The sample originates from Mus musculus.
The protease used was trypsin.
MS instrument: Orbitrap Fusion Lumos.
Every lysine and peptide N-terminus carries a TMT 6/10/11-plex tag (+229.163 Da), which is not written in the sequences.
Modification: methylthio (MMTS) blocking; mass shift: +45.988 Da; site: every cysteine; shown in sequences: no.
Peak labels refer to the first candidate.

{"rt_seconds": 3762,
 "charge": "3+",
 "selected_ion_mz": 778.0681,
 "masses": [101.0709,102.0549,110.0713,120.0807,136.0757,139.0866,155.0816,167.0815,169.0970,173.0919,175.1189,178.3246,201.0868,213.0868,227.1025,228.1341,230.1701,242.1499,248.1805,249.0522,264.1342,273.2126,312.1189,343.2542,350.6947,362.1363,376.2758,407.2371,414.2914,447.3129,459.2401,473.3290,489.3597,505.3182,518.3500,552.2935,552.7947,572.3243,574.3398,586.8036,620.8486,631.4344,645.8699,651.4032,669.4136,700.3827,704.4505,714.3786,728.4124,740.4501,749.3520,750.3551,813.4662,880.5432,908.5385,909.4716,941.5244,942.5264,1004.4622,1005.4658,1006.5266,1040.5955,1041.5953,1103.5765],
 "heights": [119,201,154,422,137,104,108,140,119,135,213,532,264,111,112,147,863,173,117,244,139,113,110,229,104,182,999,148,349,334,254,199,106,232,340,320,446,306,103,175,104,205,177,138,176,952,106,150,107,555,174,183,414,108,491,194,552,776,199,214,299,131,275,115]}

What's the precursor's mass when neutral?
The calculation (m/z − 1.00728) × 3 returns 2331.182 Da.

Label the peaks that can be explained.
376.2758  y1
447.3129  y2
518.3500  y3
631.4344  y4
909.4716  y6
1006.5266  y7
1103.5765  y8
552.2935  y8++
343.2542  b1
414.2914  b2
669.4136  b5
740.4501  b6
908.5385  b8
586.8036  y9-H3PO4++
651.4032  b5-H2O
880.5432  a8
102.0549  E immonium
230.1701  tag ion

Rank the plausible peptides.
LAPASAPAPGS[Phospho]PPCELAAK [0.99]